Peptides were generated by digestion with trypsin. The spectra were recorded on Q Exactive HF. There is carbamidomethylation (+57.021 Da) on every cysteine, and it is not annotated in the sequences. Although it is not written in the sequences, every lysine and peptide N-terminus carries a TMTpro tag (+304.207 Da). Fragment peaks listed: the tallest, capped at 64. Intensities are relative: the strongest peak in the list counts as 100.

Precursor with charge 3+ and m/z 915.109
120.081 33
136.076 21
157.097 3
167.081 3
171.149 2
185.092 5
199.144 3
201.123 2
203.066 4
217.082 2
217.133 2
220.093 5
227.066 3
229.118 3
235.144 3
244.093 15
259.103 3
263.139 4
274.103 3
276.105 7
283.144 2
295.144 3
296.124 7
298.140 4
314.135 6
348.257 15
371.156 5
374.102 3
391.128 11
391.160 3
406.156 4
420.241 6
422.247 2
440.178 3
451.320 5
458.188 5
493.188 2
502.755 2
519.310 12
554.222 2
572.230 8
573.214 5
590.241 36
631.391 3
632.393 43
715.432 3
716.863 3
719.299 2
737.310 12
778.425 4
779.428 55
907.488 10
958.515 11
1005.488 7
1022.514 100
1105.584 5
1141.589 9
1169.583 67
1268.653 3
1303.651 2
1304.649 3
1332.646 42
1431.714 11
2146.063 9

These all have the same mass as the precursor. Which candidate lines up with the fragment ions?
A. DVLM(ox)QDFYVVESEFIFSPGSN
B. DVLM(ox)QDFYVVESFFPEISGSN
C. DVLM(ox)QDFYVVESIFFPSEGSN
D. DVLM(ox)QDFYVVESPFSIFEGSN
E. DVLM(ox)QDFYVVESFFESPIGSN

Option C: DVLM(ox)QDFYVVESIFFPSEGSN.

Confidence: almost certain
Annotation: 120.081 imm F | 136.076 imm Y | 157.097 int PS-CO | 167.081 int PS-H2O | 171.149 int VV-CO | 185.092 int PS | 199.144 int VV | 201.123 int SI | 203.066 y2-NH3 | 217.082 int ES | 220.093 y2 | 229.118 int VE | 235.144 int YV-CO | 244.093 int QD | 259.103 y3-H2O | 263.139 int YV | 274.103 int SEG | 295.144 int FF | 296.124 int PSE-H2O | 314.135 int PSE | 371.156 int PSEG | 391.128 int M(ox)QD | 391.160 int QDF | 406.156 y4 | 420.241 b1 | 458.188 int PSEGS | 493.188 y5 | 519.310 b2 | 554.222 int QDFY | 572.230 y6-H2O | 573.214 y6-NH3 | 590.241 y6 | 632.393 b3 | 715.432 b4-CH4SO | 719.299 y7-H2O | 737.310 y7 | 779.428 b4 | 907.488 b5 | 958.515 b6-CH4SO | 1005.488 b6-NH3 | 1022.514 b6 | 1105.584 b7-CH4SO | 1141.589 a7 | 1169.583 b7 | 1268.653 b8-CH4SO | 1304.649 a8 | 1332.646 b8 | 1431.714 b9